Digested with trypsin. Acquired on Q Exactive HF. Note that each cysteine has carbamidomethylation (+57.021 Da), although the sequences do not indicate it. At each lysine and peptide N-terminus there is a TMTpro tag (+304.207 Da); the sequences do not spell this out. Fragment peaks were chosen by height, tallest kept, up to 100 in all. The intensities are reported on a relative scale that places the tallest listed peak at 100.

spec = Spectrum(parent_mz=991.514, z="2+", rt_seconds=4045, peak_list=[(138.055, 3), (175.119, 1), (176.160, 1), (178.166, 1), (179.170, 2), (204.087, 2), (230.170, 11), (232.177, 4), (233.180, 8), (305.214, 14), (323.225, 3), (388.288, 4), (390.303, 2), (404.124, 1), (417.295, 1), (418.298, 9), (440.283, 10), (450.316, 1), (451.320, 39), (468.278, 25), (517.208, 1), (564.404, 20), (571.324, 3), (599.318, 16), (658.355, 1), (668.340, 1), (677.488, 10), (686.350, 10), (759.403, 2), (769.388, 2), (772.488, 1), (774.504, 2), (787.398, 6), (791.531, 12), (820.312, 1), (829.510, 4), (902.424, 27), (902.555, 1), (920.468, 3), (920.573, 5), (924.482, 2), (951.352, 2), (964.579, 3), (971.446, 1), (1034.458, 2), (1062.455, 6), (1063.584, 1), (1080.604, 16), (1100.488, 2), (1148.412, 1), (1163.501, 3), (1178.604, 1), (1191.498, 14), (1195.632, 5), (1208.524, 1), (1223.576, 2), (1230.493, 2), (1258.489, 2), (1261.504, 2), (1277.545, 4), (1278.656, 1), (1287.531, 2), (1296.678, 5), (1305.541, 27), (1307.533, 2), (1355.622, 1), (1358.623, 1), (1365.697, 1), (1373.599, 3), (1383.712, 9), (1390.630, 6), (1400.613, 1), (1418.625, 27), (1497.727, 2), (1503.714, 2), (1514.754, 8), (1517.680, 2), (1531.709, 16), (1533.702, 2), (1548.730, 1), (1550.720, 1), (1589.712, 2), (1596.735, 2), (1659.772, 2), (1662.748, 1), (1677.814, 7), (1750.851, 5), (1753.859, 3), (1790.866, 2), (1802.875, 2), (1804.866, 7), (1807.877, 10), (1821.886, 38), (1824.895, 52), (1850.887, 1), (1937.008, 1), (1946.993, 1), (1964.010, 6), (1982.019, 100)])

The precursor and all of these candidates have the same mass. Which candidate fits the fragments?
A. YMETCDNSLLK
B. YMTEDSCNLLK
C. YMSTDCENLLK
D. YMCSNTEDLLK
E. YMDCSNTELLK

YMSTDCENLLK, candidate C. Tally of matched b and y ions: 10 for A, 12 for B, 20 for C, 10 for D and 10 for E.

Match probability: 0.99
Assignments: 451.320 y1, 564.404 y2, 677.488 y3, 791.531 y4, 920.573 y5, 1080.604 y6, 1195.632 y7, 1296.678 y8, 1383.712 y9, 1514.754 y10, 468.278 b1, 599.318 b2, 686.350 b3, 787.398 b4, 902.424 b5, 1062.455 b6, 1191.498 b7, 1305.541 b8, 1418.625 b9, 1531.709 b10, 774.504 y4-17, 902.555 y5-18, 1063.584 y6-17, 1178.604 y7-17, 1365.697 y9-18, 1497.727 y10-17, 668.340 b3-18, 769.388 b4-18, 1287.531 b8-18, 1400.613 b9-18, 440.283 a1, 571.324 a2, 658.355 a3, 759.403 a4, 1034.458 a6, 1163.501 a7, 1277.545 a8, 1390.630 a9, 1503.714 a10, 1982.019 parent, 404.124 int(CEN), 517.208 int(CENL), 305.214 whole tag